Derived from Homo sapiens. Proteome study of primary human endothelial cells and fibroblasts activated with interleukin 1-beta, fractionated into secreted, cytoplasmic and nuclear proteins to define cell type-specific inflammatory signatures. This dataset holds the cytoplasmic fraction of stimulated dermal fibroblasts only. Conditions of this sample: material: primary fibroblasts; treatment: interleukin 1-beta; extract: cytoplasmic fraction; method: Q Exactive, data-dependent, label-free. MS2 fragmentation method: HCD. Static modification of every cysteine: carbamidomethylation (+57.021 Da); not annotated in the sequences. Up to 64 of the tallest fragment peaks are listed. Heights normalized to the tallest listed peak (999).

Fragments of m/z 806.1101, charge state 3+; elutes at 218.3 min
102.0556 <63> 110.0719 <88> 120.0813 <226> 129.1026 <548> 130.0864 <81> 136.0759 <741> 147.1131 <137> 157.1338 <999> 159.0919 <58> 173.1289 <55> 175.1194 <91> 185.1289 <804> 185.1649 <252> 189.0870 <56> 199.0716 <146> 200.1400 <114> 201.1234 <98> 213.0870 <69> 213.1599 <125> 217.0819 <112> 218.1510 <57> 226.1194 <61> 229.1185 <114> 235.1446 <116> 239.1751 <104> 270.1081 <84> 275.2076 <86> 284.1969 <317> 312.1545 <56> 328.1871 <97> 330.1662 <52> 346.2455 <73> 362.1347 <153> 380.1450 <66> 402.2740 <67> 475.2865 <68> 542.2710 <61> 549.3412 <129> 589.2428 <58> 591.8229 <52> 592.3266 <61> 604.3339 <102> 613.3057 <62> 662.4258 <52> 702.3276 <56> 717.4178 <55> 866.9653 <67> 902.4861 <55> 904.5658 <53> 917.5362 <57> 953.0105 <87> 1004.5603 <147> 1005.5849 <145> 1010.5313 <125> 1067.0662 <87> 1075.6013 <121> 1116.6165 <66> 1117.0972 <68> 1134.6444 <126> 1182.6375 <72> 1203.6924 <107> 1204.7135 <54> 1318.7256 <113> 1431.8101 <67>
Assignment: AIVLDTASDVLDKASSLIEEAKK (confidence 0.99)
PTMs: none; Calculated monoisotopic mass: 2415.3108 Da; Precursor error: -1.0 ppm; Intensity explained: 65%; Bonds covered: 18 of 22; Measured neutral mass: 2415.308 Da; Order not fixed by the main ion series: A1-I2, S8-V10, S16-L17
Peak assignments: y1+ (147.1131), y2+ (275.2076), y3+ (346.2455), y4+ (475.2865), y5+ (604.3339), y6+ (717.4178), y8+ (917.5362), y9+ (1004.5603), y10+ (1075.6013), y11+ (1203.6924), y12+ (1318.7256), y13+ (1431.8101), y16++ (866.9653), y17++ (902.4861), y18++ (953.0105), y19++ (1010.5313), y20++ (1067.0662), y21++ (1116.6165), b2+ (185.1289), b3+ (284.1969), y1-H2O+ (129.1026), y1-NH3+ (130.0864), a2+ (157.1338), int. SL-CO (173.1289), int. IV-CO (185.1649), int. DT-CO (189.0870), int. DT-H2O (199.0716), int. KA (200.1400), int. SL (201.1234), int. IV (213.1599), int. DT (217.0819), int. LD (229.1185), int. LDT-H2O (312.1545), int. VLD (328.1871), int. LDT (330.1662), Imm-E (102.0556)